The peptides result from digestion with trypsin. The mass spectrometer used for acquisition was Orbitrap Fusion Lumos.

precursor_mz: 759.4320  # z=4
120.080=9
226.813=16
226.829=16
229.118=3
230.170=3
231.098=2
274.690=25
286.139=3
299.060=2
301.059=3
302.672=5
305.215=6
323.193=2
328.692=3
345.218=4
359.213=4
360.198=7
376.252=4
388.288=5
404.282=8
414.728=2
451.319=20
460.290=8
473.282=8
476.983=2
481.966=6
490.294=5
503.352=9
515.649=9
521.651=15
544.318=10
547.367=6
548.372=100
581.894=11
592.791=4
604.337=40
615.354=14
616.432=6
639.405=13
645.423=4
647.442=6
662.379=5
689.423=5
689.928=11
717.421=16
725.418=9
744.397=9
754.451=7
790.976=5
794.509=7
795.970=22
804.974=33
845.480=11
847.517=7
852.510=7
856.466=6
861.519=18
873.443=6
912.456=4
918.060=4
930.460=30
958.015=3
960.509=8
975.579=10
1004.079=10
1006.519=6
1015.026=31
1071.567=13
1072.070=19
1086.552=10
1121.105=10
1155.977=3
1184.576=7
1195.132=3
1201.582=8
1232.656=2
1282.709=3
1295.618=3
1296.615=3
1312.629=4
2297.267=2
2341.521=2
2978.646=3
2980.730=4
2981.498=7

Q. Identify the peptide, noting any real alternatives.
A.
- [TMTpro]-ANNIQN[Deamidated]GK[TMTpro]FDTTDLVFVPK[TMTpro] (prob. 99%)

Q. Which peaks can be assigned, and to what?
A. 451.319 is y1+ | 548.372 is y2+ | 274.690 is y2++ | 647.442 is y3+ | 794.509 is y4+ | 376.252 is b1+ | 490.294 is b2+ | 604.337 is b3+ | 717.421 is b4+ | 845.480 is b5+ | 960.509 is b6+ | 725.418 is b8++ | 856.466 is b10++ | 1015.026 is b13++ | 1071.567 is b14++ | 1121.105 is b15++ | 1006.519 is b13-NH3++ | 689.423 is a4+ | 120.080 is immonium F | 305.215 is tag ion | 1072.070 is b14++ 13C

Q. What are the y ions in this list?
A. y1, y2, y3 and y4.

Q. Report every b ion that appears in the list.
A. b1, b2, b3, b4, b5, b6, b8, b10, b13, b14 and b15.